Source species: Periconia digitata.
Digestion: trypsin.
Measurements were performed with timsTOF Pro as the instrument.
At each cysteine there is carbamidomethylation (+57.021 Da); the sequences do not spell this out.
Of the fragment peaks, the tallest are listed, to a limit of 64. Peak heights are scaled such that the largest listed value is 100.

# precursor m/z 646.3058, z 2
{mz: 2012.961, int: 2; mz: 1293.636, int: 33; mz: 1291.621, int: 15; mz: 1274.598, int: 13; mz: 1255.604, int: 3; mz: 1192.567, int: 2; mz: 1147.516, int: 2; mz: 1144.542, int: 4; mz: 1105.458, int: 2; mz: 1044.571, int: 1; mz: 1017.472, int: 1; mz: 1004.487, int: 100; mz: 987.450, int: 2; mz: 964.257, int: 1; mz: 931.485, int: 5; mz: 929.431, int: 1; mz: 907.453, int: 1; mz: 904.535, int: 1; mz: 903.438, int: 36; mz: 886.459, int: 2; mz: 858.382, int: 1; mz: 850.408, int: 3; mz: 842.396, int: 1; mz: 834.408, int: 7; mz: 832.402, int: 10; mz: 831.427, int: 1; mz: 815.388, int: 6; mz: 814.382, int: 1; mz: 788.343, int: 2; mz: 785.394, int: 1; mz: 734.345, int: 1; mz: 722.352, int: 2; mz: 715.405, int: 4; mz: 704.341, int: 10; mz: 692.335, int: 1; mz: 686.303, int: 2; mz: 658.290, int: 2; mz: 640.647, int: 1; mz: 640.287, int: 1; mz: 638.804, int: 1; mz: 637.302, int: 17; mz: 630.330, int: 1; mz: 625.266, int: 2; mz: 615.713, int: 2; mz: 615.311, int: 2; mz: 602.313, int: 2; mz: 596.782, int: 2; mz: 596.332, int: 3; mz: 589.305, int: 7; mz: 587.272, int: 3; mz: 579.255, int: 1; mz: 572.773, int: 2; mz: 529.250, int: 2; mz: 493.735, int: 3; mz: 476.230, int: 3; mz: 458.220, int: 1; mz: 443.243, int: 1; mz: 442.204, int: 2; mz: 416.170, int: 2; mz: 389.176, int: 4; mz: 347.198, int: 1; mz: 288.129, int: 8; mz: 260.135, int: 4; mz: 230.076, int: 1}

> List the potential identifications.
TWTAQDLEEAK
Conf.: secure, 99%
Competing matches: nothing close

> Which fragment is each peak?
1004.49 is y9, 903.44 is y8, 637.30 is p-H2O 2+, 832.40 is y7, 704.34 is y6, 288.13 is b2, 589.31 is y5, 815.39 is y7-NH3, 389.18 is b3, 260.14 is a2, 493.74 is y9-H2O 2+, 476.23 is y4, 587.27 is y10-NH3 2+, 442.20 is b4-H2O, 987.45 is y9-NH3, 814.38 is y7-H2O, 458.22 is y4-H2O, 347.20 is y3